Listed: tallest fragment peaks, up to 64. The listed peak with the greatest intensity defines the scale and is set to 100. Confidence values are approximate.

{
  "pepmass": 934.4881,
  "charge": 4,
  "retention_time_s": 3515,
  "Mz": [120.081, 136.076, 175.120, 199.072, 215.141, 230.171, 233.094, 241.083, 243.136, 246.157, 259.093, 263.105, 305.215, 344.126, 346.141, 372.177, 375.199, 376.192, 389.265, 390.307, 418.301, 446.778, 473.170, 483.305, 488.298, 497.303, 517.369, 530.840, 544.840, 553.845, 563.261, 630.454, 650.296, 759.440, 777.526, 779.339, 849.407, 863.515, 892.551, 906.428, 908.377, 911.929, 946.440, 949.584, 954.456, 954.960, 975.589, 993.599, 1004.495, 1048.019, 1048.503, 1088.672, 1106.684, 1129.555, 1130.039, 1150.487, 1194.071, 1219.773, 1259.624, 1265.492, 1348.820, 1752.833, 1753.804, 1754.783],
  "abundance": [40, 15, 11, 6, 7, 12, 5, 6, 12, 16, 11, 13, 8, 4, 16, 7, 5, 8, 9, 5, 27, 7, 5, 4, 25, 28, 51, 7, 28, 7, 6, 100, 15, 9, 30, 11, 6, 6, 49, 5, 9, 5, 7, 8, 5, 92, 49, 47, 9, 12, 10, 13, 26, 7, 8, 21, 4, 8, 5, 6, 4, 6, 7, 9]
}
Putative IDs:
  (tmtpro)-IVLFDTLLEEYSVPNK(tmtpro)DNQEESGMEAR 99%
Chemical formula: C151[13C]14H262N36[15N]4O55S; Monoisotopic mass: 3733.9006 Da; Error: +6.1 ppm; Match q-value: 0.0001
Ion assignments: 175.12 is y1, 246.16 is y2, 375.20 is y3, 563.26 is y5, 650.30 is y6, 779.34 is y7, 908.38 is y8, 1150.49 is y10, 849.41 is y12++, 906.43 is y13++, 954.96 is y14++, 1004.50 is y15++, 1048.02 is y16++, 1129.56 is y17++, 1194.07 is y18++, 418.30 is b1, 517.37 is b2, 630.45 is b3, 777.53 is b4, 892.55 is b5, 993.60 is b6, 1106.68 is b7, 1219.77 is b8, 1348.82 is b9, 946.44 is y14-NH3++, 975.59 is b6-H2O, 1088.67 is b7-H2O, 390.31 is a1, 215.14 is int TL, 241.08 is int EE-H2O, 243.14 is int LE, 259.09 is int EE, 263.11 is int FD, 372.18 is int LEE, 376.19 is int LFD, 759.44 is int PNK(tmtpro)D, 120.08 is imm. F, 136.08 is imm. Y, 305.22 is tag ion

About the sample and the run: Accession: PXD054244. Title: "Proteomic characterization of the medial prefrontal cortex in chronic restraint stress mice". The sample derives from Mus musculus. Protease: trypsin. Spectra were acquired on Orbitrap Fusion Lumos.